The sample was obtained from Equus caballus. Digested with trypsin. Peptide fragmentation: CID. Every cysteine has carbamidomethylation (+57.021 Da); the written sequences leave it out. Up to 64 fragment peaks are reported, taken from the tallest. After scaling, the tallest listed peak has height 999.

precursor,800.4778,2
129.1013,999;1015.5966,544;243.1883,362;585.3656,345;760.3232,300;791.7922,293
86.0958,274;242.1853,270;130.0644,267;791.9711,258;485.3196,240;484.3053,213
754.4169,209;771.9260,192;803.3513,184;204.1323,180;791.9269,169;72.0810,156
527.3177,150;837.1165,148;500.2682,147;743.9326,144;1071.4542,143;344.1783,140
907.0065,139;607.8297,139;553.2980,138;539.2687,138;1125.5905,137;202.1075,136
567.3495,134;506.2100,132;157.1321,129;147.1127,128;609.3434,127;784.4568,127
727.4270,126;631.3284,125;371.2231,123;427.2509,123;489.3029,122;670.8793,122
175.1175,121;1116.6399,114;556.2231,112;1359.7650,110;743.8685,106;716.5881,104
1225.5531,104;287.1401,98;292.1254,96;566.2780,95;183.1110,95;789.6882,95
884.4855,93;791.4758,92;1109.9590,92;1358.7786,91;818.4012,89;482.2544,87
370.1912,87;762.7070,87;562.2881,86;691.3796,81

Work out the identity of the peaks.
[(72.0810, "Imm-V"), (86.0958, "Imm-L/I"), (129.1013, "y1-H2O"), (147.1127, "y1"), (242.1853, "b2"), (344.1783, "int ELT"), (371.2231, "b3"), (484.3053, "b4"), (567.3495, "b5-H2O"), (585.3656, "b5"), (609.3434, "int PAMPVI"), (670.8793, "b12^2"), (727.4270, "b13^2"), (743.9326, "y13^2"), (791.4758, "p-H2O^2"), (791.9711, "p-NH3^2"), (884.4855, "b8"), (1015.5966, "y9"), (1116.6399, "y10"), (1358.7786, "y12")]

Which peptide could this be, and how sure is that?
* LKELTPAMPVIFIK: 99%